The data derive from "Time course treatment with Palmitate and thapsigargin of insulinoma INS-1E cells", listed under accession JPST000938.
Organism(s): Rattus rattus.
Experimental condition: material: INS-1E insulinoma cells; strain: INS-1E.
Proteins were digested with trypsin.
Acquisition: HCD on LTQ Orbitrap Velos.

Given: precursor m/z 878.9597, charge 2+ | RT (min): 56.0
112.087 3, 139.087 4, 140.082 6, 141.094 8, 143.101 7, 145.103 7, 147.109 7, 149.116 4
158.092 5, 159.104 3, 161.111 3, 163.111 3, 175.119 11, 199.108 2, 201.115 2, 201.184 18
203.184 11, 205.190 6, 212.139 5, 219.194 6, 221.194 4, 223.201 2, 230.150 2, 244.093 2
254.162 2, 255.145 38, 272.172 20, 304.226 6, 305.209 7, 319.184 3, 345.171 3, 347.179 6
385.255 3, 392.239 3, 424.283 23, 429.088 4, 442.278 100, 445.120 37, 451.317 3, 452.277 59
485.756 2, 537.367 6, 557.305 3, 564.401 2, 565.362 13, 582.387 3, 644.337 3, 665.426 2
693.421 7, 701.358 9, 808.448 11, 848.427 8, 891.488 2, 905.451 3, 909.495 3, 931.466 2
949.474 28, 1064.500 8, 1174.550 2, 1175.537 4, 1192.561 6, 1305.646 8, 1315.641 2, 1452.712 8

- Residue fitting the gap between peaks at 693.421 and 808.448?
  The observed gap, 115.027, agrees with the residue mass of aspartate (D), 115.027.

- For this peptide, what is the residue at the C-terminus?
  R, that is, arginine.

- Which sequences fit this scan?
  (itraq8)-FLQDTFGSDGLPR
P(correct): 99%
Lower-ranked matches: -

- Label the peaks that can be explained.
    112.087 imm. R-NH3
  158.092 y1-NH3
  175.119 y1
  244.093 int(QD)
  254.162 y2-H2O
  255.145 y2-NH3
  272.172 y2
  305.209 tag ion
  385.255 y3
  424.283 a1
  442.278 y4
  452.277 b1
  537.367 a2
  557.305 y5
  565.362 b2
  644.337 y6
  665.426 a3
  693.421 b3
  701.358 y7
  808.448 b4
  848.427 y8
  891.488 b5-H2O
  909.495 b5
  931.466 y9-H2O
  949.474 y9
  1064.500 y10
  1174.550 y11-H2O
  1175.537 y11-NH3
  1192.561 y11
  1305.646 y12
  1315.641 b9

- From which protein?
  Alpha-mannosidase (Man2b1, F7FG85, Rattus norvegicus), residues 189 to 201.

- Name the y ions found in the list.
  y1, y2, y3, y4, y5, y6, y7, y8, y9, y10, y11 and y12.

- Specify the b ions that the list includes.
  b1, b2, b3, b4, b5 and b9.